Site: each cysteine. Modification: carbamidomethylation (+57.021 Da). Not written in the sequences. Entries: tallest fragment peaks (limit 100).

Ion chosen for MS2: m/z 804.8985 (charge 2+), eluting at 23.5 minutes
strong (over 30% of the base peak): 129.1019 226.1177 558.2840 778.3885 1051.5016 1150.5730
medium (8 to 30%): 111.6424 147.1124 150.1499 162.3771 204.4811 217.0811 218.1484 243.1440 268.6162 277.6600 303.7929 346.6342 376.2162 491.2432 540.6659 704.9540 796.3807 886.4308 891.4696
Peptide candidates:
* DTNKVCISTVDGTAK (confident)
Modifications: only the fixed ones; Monoisotopic mass: 1607.7825 Da; Share of listed intensity explained: 71%; Bonds covered: 9 of 14; Residues whose order the peaks leave open: D1-T2, N3-K4, S8-V10, G12-T13
Peak assignments: 1051.5016 -> y10 | 1150.5730 -> y11 | 129.1019 -> y1-H2O | 778.3885 -> y8 | 558.2840 -> b5 | 376.2162 -> y4 | 243.1440 -> NK internal | 796.3807 -> precursor-NH3^2+ | 891.4696 -> y9 | 218.1484 -> y2 | 491.2432 -> y5 | 147.1124 -> y1 | 217.0811 -> b2

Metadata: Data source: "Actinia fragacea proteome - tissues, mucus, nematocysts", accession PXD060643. organism=Actinia fragacea. Conditions of this sample: extract: SDT buffer protein extract, trypsin digest. The protease used was trypsin. Instrument | Q Exactive HF.